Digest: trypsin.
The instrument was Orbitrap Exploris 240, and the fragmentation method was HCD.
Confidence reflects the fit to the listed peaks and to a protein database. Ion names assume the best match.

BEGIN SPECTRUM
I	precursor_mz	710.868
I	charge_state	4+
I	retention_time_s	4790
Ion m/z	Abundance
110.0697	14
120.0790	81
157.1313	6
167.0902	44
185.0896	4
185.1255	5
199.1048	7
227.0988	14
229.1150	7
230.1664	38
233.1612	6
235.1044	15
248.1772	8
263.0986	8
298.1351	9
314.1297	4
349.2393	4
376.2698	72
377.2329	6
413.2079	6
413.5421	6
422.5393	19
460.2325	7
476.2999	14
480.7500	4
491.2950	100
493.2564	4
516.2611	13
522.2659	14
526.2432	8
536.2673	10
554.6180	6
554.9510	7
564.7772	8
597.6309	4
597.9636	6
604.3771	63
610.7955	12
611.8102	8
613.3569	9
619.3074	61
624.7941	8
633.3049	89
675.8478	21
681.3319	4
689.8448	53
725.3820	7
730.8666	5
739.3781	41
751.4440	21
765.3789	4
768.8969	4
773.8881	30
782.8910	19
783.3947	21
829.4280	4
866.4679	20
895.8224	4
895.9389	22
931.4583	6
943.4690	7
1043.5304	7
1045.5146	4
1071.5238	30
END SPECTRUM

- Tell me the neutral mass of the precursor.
  2839.443 Da, calculated as (m/z − 1.00728) × 4.

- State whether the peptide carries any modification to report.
  Yes. Modification(s): a TMT 6/10/11-plex tag on the N-terminus, carbamidomethylation on H8 and a TMT 6/10/11-plex tag on K20.

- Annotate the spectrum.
  376.2698 -> y1, 491.2950 -> y2, 604.3771 -> y3, 751.4440 -> y4, 866.4679 -> y5, 377.2329 -> b1, 476.2999 -> b2, 613.3569 -> b3, 829.4280 -> b5, 943.4690 -> b6, 1071.5238 -> b7, 536.2673 -> b7++, 633.3049 -> b8++, 422.5393 -> b8+++, 689.8448 -> b9++, 460.2325 -> b9+++, 739.3781 -> b10++, 493.2564 -> b10+++, 782.8910 -> b11++, 522.2659 -> b11+++, 554.6180 -> b12+++, 895.9389 -> b13++, 597.6309 -> b13+++, 931.4583 -> b14++, 1045.5146 -> b16++, 624.7941 -> b8-NH3++, 681.3319 -> b9-NH3++, 730.8666 -> b10-NH3++, 773.8881 -> b11-H2O++, 349.2393 -> a1, 1043.5304 -> a7, 157.1313 -> internal AL-CO, 185.0896 -> internal SP, 185.1255 -> internal AL, 199.1048 -> internal PE-CO, 227.0988 -> internal PE, 229.1150 -> internal LD, 235.1044 -> internal DF-CO, 263.0986 -> internal DF, 298.1351 -> internal PEA, 314.1297 -> internal SPE, 526.2432 -> internal PEALD, 110.0697 -> imm(H), 120.0790 -> imm(F), 230.1664 -> cleaved tag, 554.9510 -> b12+++ M+1, 597.9636 -> b13+++ M+1, 783.3947 -> b11++ M+1

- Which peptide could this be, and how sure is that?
  [+229.1629]-FVHSENQH[+57.0215]LVSPEALDFLDK[+229.1629] (90%)

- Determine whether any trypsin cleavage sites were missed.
  No, none.

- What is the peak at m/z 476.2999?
  The peak at m/z 476.2999 is the ion b2, which here means the first 2 residues (FV), charge 1+.

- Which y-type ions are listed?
  y1, y2, y3, y4 and y5.